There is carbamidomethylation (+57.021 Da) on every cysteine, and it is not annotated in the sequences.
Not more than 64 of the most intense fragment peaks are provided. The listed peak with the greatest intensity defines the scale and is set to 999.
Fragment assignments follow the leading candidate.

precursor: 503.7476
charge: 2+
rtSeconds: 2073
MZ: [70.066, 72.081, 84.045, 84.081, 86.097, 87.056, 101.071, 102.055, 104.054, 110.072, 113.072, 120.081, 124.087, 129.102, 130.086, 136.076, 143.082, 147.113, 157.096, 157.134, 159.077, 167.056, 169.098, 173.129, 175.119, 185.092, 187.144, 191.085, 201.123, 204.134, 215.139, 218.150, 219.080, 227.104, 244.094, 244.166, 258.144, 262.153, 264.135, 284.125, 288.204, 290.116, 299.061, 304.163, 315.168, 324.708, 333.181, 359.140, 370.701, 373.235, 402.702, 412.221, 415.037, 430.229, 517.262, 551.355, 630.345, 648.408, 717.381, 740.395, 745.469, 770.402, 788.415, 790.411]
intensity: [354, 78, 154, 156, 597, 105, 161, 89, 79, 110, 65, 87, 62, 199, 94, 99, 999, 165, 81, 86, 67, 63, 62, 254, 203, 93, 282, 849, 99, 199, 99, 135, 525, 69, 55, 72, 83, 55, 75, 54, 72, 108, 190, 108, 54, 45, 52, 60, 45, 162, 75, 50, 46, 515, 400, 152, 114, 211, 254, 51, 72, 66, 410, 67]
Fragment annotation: y1+ +K = 147.11 | y2+ +G = 204.13 | y4+ +PE = 430.23 | y5+ +S = 517.26 | y6+ +I = 630.35 | y7+ +S = 717.38 | y8+ +A = 788.42 | b2+ +SM = 219.08 | b3+ +A = 290.12 | y1-H2O+ = 129.10 | y1-NH3+ = 130.09 | y3-H2O+ = 315.17 | y4-H2O+ = 412.22 | y8-H2O+ = 770.40 | b4-H2O+ = 359.14 | a2+ = 191.09 | internal SP-CO = 157.10 | internal AS = 159.08 | internal SI-CO = 173.13 | internal SP = 185.09 | internal SI = 201.12 | internal PE = 227.10 | internal PEG = 284.13 | immonium P = 70.07 | immonium E-H2O = 84.05 | immonium K-NH3 = 84.08 | immonium L/I = 86.10 | immonium E = 102.06 | immonium M = 104.05
Best hit: SMASISPEGK
How sure: almost certain, 99%
Alternative assignments: none
Calculated monoisotopic mass: 1005.4801 Da; Precursor mass error: +0.5 ppm; Share of listed intensity explained: 59%; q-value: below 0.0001; Residues whose order the peaks leave open: S1-M2, P7-E8

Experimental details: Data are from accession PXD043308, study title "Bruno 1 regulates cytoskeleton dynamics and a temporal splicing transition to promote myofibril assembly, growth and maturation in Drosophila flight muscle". Derived from Drosophila melanogaster. The study examines how the CELF family RNA-binding protein Bruno 1 (Bru1) controls myofibril assembly, growth and maturation and a developmental splicing transition in Drosophila indirect flight muscle. Whole-proteome label-free mass spectrometry compared control (w1118) and bru1 mutant (bru1M2) flight muscle at 72 h after puparium formation and in 1-day adults, with 4 biological replicates per genotype, alongside mRNA-Seq. Sample details: material: flight muscle. Peptides were generated by digestion with trypsin. Run on Q Exactive HF, fragmented with HCD.